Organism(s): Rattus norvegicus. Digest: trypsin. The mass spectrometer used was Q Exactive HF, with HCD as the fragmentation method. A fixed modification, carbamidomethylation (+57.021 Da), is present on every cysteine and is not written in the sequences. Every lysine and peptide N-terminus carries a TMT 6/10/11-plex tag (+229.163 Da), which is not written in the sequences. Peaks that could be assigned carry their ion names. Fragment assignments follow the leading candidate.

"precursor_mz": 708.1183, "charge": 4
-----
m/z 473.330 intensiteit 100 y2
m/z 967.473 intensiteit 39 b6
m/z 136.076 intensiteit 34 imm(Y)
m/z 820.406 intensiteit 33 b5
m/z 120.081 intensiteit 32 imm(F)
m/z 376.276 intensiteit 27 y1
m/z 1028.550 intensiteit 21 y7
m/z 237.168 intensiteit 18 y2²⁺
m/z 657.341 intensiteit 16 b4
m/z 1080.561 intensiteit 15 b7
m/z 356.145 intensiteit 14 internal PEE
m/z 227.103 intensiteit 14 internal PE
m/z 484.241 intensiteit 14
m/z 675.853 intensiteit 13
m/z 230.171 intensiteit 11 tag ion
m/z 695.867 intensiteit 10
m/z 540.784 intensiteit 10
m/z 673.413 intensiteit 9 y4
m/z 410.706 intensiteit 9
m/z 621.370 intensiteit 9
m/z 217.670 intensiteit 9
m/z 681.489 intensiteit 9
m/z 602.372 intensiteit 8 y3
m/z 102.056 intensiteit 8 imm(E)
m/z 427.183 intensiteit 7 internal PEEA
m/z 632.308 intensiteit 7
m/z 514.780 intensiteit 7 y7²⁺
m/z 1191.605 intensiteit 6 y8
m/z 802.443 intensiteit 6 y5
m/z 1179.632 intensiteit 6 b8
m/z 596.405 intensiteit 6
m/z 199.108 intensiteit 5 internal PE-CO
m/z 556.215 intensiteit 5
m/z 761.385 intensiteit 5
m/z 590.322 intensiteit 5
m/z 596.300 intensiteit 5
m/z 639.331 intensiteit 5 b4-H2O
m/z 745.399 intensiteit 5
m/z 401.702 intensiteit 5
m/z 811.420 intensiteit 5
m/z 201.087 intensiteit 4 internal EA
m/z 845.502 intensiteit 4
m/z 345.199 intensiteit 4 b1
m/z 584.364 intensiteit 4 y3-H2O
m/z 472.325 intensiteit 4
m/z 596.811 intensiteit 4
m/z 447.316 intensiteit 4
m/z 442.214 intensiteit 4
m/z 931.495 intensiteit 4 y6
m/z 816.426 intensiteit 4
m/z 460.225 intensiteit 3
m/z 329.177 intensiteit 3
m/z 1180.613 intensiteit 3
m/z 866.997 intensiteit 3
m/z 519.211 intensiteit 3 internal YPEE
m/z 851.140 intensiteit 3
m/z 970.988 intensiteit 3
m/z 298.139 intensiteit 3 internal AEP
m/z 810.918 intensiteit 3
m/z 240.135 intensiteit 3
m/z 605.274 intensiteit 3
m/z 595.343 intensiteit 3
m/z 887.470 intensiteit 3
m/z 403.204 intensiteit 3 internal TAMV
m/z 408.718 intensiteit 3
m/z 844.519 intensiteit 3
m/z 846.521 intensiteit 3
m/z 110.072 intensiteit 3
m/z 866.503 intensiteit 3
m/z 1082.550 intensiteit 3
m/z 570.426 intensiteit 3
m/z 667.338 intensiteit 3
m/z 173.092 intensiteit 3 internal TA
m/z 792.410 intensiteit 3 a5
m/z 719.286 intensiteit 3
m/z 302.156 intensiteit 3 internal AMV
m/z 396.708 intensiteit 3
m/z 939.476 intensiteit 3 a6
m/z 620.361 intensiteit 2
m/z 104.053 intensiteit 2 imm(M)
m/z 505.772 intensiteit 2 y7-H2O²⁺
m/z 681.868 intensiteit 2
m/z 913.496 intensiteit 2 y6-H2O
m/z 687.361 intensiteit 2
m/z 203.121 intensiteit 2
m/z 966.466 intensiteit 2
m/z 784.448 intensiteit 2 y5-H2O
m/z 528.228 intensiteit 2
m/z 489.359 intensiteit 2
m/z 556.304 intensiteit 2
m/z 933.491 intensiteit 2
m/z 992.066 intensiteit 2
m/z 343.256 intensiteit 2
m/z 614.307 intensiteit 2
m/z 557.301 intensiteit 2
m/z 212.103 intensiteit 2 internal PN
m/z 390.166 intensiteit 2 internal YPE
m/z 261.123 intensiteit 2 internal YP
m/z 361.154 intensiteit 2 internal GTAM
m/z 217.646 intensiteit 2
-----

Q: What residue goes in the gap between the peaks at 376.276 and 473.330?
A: The gap comes to 97.054. The residue that fits is proline (P), residue mass 97.053.

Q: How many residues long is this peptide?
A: 21 amino acid residues.

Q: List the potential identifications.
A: DPNTYFIVGTAMVYPEEAEPK - 99%